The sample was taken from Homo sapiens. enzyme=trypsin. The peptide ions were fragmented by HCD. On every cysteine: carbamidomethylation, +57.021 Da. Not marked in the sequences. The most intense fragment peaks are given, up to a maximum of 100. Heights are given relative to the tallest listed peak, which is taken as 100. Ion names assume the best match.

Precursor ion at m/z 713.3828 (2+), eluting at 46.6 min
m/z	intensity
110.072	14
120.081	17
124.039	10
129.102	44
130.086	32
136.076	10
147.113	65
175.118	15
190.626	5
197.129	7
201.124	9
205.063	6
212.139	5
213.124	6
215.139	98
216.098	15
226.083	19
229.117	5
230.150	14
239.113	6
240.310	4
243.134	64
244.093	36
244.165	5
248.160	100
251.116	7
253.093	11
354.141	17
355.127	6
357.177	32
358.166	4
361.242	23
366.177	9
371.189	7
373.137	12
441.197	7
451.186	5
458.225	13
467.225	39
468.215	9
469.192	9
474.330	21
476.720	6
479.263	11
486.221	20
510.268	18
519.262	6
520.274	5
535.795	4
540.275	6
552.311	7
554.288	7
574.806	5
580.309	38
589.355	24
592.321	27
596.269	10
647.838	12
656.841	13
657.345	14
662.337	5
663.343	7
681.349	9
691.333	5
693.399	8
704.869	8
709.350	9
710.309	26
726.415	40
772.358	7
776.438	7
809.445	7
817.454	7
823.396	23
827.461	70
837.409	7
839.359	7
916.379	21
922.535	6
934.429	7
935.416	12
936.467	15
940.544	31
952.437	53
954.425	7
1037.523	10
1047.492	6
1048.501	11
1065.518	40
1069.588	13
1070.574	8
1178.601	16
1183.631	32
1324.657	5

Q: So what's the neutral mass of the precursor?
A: The expression (m/z − 1.00728) × 2 evaluates to 1424.751 Da.

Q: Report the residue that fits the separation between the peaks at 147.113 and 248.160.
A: Here the gap is 101.047, a match for threonine (T) with its residue mass of 101.048.

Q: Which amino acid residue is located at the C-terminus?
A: K (lysine).

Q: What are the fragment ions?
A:
  110.07 Imm-H
  129.10 y1-H2O
  130.09 y1-NH3
  147.11 y1
  201.12 internal DI-CO
  215.14 a2
  216.10 internal EN-CO
  226.08 internal EN-H2O
  229.12 internal DI
  230.15 y2-H2O
  239.11 internal TH
  243.13 b2
  244.09 internal EN
  248.16 y2
  253.09 internal HD
  354.14 internal THD
  355.13 internal ENE-H2O
  357.18 b3
  361.24 y3
  366.18 internal HDI
  373.14 internal ENE
  458.23 a4
  467.23 internal LTHD
  469.19 b4-NH3
  474.33 y4
  476.72 b8^2+
  479.26 internal HDII
  486.22 b4
  589.36 y5
  592.32 y10^2+
  647.84 y11-H2O^2+
  656.84 y11^2+
  657.35 y11^2+ M+1
  704.87 precursor-NH3^2+
  726.42 y6
  809.45 y7-H2O
  827.46 y7
  837.41 b7
  922.54 y8-H2O
  934.43 b8-H2O
  935.42 b8-NH3
  940.54 y8
  952.44 b8
  1037.52 a9
  1048.50 b9-NH3
  1065.52 b9
  1069.59 y9
  1178.60 b10
  1183.63 y10

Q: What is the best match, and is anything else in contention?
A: LENELTHDIITK - 99%